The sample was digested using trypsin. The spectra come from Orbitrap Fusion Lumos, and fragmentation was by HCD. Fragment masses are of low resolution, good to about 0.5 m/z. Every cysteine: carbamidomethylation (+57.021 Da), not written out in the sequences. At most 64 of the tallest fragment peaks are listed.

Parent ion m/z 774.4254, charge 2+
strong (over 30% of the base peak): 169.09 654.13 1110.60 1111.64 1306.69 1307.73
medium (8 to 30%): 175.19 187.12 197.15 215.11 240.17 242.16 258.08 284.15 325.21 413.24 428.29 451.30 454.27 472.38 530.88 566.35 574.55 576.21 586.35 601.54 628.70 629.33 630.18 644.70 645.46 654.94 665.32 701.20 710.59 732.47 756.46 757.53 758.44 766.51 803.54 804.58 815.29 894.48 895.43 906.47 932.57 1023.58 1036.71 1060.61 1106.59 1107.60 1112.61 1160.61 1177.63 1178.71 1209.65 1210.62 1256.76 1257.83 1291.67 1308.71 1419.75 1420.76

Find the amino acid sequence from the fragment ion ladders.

The precursor is at m/z 774.4254, its charge is 2+, and its neutral mass is 1546.836 Da.

y ladder (C-terminus first), start = water + proton (19.018):
y1 175.19: +156.17 = R
y3 451.30: +276.11 = possibly E + F, or E + M(+15.99), or L/I + Y
y4 566.35: +115.05 = D
y5 665.32: +98.97 = V
y6 766.51: +101.19 = T
y7 894.48: +127.97 = K/Q
y8 1023.58: +129.10 = E
y9 1110.60: +87.02 = S
y10 1209.65: +99.05 = V
y11 1306.69: +97.04 = P
y12 1419.75: +113.06 = L/I
Step from the final y ion to the whole peptide (MH+): 128.09 = K/Q

Partial sequence: (K/Q)LPVSE(K/Q)TVD{276.11}R. Each L may be isoleucine.

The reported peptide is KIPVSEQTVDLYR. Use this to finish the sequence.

The gap of 276.11 is LY, calculated 276.147.
Whole peptide: calculated 1546.836 Da, measured 1546.836.

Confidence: 99%
What each peak is: 175.19: y1, 242.16: b2, 451.30: y3, 566.35: y4, 654.13: y11 2+, 665.32: y5, 710.59: y12 2+, 766.51: y6, 894.48: y7, 895.43: y7 isotope, 1023.58: y8, 1110.60: y9, 1111.64: y9 isotope, 1209.65: y10, 1306.69: y11, 1307.73: y11 isotope, 1419.75: y12, 1420.76: y12 isotope